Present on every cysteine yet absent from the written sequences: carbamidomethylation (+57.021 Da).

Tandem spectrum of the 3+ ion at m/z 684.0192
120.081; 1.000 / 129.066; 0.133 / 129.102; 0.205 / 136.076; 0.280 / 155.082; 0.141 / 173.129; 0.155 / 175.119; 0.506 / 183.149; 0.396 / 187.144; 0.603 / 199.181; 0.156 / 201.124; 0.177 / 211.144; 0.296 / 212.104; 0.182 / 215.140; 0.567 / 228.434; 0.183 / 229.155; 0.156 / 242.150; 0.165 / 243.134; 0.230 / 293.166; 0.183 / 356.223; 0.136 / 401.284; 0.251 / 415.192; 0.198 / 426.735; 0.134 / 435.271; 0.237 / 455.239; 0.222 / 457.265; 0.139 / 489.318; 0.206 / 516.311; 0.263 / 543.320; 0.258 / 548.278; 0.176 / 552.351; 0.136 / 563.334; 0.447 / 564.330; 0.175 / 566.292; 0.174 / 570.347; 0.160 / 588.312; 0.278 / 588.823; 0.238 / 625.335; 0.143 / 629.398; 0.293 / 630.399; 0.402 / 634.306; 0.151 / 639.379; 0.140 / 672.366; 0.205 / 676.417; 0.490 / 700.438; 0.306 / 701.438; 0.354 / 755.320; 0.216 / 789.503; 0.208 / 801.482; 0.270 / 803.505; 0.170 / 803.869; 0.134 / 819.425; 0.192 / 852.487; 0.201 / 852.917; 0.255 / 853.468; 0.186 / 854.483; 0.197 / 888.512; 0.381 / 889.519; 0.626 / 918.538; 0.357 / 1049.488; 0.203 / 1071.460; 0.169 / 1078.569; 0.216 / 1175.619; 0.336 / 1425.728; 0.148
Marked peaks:
175.119: y1
435.271: y3
563.334: y4
676.417: y5
789.503: y6
918.538: y7
1078.569: y8
1175.619: y9
588.312: y9++
1425.728: y11
415.192: b5
625.335: b7
212.104: b3-H2O
120.081: Imm-F
136.076: Imm-Y
Best candidate: GTAGQPIYSPCELIQFLR
Estimated confidence: secure
Other possibilities: nothing close
Chemical formula: C92H144N24O27S | Theoretical neutral mass: 2049.0353 Da | Mass error: +0.2 ppm | Cleavages seen: 10 of 17 | Taxon: Rattus norvegicus | Measured neutral mass: 2049.036 Da | Residues the ladder does not order: G1-Q5, P6-I7, Y8-S9, F16-L17

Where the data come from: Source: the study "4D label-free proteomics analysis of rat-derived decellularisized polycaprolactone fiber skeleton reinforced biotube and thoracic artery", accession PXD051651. The sample was obtained from Rattus norvegicus. Sample conditions: material: decellularized polycaprolactone fiber reinforced biotube. Digestion: trypsin. Instrument: Orbitrap Fusion, HCD.